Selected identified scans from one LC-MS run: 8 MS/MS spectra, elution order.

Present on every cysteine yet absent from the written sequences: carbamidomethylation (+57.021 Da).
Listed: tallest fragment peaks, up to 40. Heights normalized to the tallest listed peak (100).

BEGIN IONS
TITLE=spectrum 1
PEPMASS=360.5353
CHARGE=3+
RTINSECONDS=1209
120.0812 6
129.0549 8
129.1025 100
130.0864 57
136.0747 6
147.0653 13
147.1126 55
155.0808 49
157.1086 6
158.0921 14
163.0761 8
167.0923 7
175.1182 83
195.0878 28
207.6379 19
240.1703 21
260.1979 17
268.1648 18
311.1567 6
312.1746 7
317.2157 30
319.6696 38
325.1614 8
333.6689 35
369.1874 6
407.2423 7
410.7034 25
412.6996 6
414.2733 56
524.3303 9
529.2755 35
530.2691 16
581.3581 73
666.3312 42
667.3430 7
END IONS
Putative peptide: RKEDHPGIK, probability 99%
Share of listed intensity explained: 59% | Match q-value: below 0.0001
Matched peaks: 147.11: y1 +K, 260.20: y2 +I, 317.22: y3 +G, 414.27: y4 +P, 207.64: y4++, 529.28: b4, 666.33: b5 +H, 333.67: b5++, 410.70: b7++ +PG, 129.10: y1-H2O, 130.09: y1-NH3, 325.16: b5-NH3++, 155.08: PG internal, 268.16: PGI internal

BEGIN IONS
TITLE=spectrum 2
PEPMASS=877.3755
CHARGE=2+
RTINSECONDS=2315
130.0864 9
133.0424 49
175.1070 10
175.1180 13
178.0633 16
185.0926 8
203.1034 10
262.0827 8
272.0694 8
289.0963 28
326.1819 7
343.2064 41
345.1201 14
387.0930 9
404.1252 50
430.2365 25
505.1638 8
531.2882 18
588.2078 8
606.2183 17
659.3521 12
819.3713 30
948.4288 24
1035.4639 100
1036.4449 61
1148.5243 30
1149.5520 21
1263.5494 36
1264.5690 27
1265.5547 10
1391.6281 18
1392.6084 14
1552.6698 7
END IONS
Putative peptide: TTCQDISECQTSPAR, probability 99%
Share of listed intensity explained: 74% | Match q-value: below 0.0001
Matched peaks: 175.12: y1 +R, 343.21: y3 +PA, 430.24: y4 +S, 531.29: y5 +T, 659.35: y6 +Q, 819.37: y7 +C, 948.43: y8 +E, 1035.46: y9 +S, 1148.52: y10 +I, 1263.55: y11 +D, 1391.63: y12 +Q, 203.10: b2 +TT, 606.22: b5 +CQD, 326.18: y3-NH3, 185.09: b2-H2O, 345.12: b3-H2O, 588.21: b5-H2O, 175.11: a2, 289.10: CQ internal, 404.13: CQD internal, 133.04: Imm-C(cam)

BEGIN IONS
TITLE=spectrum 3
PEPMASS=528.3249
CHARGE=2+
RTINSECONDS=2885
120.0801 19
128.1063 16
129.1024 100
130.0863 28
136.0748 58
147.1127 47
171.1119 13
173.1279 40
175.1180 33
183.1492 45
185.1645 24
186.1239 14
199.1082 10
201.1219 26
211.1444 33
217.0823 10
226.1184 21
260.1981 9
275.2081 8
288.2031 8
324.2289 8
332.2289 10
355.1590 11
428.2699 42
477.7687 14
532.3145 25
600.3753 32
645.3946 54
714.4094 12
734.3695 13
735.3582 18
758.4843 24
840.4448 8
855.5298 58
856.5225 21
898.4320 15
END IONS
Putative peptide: VTPLLAEGKK, probability 99%
Share of listed intensity explained: 51% | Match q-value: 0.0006
Matched peaks: 147.11: y1 +K, 275.21: y2 +K, 332.23: y3 +G, 532.31: y5 +AE, 645.39: y6 +L, 758.48: y7 +L, 855.53: y8 +P, 428.27: y8++, 201.12: b2 +VT, 129.10: y1-H2O, 130.09: y1-NH3, 173.13: a2, 324.23: PLL internal

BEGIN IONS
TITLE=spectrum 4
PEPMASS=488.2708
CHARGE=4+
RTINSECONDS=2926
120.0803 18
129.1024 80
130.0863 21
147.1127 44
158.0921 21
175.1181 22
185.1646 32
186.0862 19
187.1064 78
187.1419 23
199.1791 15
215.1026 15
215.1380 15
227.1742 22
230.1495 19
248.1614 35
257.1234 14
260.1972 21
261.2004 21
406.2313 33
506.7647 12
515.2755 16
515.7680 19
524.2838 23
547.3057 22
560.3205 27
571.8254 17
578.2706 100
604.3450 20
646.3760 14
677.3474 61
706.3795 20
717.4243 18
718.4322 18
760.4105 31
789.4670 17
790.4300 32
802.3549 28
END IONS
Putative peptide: KVLEHTTHTLLVGDSATK, probability 90%
Share of listed intensity explained: 47% | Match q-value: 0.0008
Matched peaks: 147.11: y1 +K, 248.16: y2 +T, 406.23: y4 +SA, 578.27: y6 +GD, 677.35: y7 +V, 790.43: y8 +L, 524.28: b9++, 129.10: y1-H2O, 130.09: y1-NH3, 230.15: y2-H2O, 515.28: b9-H2O++, 515.77: b9-NH3++, 571.83: b10-H2O++

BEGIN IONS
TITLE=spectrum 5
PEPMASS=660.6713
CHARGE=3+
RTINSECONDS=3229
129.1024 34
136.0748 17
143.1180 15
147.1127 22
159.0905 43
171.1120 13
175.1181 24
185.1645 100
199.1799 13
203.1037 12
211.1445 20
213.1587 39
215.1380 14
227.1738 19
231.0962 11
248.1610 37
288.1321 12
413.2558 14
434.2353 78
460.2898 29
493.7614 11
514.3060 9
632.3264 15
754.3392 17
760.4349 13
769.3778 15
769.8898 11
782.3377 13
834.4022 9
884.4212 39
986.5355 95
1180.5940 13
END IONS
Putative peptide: VLTEDELGHPEKGDAITR, probability 90%
Share of listed intensity explained: 54% | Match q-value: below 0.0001
Matched peaks: 175.12: y1 +R, 460.29: y4 +AIT, 632.33: y6 +GD, 760.43: y7 +K, 986.54: y9 +PE, 493.76: y9++, 1180.59: y11 +GH, 769.38: y14++ +DEL, 884.42: y16++ +TE, 213.16: b2 +VL, 185.16: a2, 143.12: LG-CO internal, 171.11: LG internal, 215.14: LT internal, 231.10: TE internal

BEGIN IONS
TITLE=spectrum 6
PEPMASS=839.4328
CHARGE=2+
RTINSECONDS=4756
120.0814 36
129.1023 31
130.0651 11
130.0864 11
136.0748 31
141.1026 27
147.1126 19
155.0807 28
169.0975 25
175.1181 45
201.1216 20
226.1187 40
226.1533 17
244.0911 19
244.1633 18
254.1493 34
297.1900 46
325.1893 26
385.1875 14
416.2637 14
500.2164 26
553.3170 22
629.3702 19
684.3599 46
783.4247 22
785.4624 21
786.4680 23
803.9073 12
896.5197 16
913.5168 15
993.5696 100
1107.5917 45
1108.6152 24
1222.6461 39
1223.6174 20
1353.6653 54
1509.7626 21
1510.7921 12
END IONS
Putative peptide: APGVMDNPLVMHQLR, probability 99%
Share of listed intensity explained: 67% | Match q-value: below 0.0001
Matched peaks: 175.12: y1 +R, 416.26: y3 +QL, 553.32: y4 +H, 684.36: y5 +M, 783.42: y6 +V, 896.52: y7 +L, 993.57: y8 +P, 1107.59: y9 +N, 1222.65: y10 +D, 1353.67: y11 +M, 1509.76: y13 +GV, 803.91: y14++ +P, 169.10: b2 +AP, 226.12: b3 +G, 325.19: b4 +V, 141.10: a2, 297.19: a4, 155.08: PG internal, 254.15: PGV internal, 385.19: PGVM internal, 500.22: PGVMD internal

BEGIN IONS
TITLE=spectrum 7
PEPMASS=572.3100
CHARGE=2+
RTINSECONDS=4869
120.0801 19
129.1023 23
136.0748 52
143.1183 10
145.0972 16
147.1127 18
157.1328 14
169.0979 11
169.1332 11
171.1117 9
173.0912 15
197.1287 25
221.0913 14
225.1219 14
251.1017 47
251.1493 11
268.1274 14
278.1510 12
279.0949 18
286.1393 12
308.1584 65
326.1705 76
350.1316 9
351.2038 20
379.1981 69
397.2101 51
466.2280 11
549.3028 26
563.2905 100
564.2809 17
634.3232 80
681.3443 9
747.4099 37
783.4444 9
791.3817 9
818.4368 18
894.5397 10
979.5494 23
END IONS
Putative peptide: YGVSRIAYSK, probability 85%; something else, probability 15%
Share of listed intensity explained: 36% | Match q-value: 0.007
Matched peaks: 147.11: y1 +K, 397.21: y3 +YS, 221.09: b2 +YG, 563.29: b5 +VSR, 747.41: b7 +IA, 129.10: y1-H2O, 379.20: y3-H2O, 136.07: Imm-Y

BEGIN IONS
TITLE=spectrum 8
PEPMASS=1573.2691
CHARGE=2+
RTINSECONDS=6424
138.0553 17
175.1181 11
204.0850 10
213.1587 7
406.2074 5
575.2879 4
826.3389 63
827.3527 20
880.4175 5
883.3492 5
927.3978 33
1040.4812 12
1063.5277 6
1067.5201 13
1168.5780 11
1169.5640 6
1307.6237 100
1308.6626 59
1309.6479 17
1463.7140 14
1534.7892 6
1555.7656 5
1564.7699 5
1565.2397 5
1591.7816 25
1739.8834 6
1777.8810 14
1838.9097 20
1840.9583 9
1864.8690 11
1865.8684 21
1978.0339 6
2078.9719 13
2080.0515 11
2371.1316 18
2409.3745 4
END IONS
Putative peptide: VLAEFDTPGHTLSWGAGVPGLLTPCYSGSR, probability 90%
Share of listed intensity explained: 63% | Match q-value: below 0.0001
Matched peaks: 175.12: y1 +R, 406.21: y4 +SGS, 826.34: y7 +PCY, 927.40: y8 +T, 1040.48: y9 +L, 1307.62: y12 +PGL, 1463.71: y14 +GV, 1534.79: y15 +A, 1591.78: y16 +G, 1777.88: y17 +W, 1864.87: y18 +S, 213.16: b2 +VL, 1067.52: b10, 1168.58: b11 +T, 1838.91: b18, 880.42: y17-H2O++, 1564.77: parent-NH3++, 1865.87: y18 iso1

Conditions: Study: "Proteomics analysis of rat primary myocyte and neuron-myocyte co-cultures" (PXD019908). The sample was obtained from Rattus norvegicus. Enzyme used for proteolysis: trypsin. Instrument of acquisition: Q Exactive.